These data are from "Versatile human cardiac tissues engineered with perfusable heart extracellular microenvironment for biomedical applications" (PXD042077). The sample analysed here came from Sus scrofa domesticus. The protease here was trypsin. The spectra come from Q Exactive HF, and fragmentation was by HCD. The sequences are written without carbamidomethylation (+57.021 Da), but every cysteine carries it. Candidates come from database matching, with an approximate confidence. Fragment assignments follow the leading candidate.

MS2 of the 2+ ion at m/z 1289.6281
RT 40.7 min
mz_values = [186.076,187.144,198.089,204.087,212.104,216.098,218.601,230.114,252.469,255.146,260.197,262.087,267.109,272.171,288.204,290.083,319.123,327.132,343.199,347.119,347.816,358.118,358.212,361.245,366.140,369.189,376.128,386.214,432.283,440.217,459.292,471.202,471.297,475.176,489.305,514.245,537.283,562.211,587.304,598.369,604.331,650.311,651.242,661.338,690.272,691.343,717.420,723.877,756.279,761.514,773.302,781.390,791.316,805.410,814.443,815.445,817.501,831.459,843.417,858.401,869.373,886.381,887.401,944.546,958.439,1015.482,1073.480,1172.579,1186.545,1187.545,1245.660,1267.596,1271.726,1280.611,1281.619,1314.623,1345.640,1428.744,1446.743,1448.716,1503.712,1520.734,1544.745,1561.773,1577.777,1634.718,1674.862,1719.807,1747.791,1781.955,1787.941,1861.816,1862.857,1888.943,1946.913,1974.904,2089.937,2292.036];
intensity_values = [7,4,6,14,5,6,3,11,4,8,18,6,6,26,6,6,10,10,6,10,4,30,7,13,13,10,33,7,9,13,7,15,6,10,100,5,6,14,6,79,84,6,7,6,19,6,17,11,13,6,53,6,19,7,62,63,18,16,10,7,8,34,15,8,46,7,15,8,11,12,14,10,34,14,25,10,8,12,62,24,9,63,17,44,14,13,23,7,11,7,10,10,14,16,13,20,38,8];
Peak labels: 1187.545 is y11, 1861.816 is y17, 1974.904 is y18 +L, 2089.937 is y19 +D, 489.305 is b4, 604.331 is b5 +D, 717.420 is b6 +L, 1448.716 is b13, 1862.857 is b17, 471.297 is b4-H2O, 814.443 is b7-H2O, 1280.611 is precursor-H2O(2+), 815.445 is b7-H2O isotope
Peptide call: ILYVDLDLHHGDGVEDAFSFTSK - 90%
Theoretical neutral mass: 2577.2387 Da | Matched intensity: 27% | Cleavages seen: 6 of 22 | Neutral mass: 2577.242 Da | Stretches of unproven order: I1-V4, D7-D12, V14-A17, F18-K23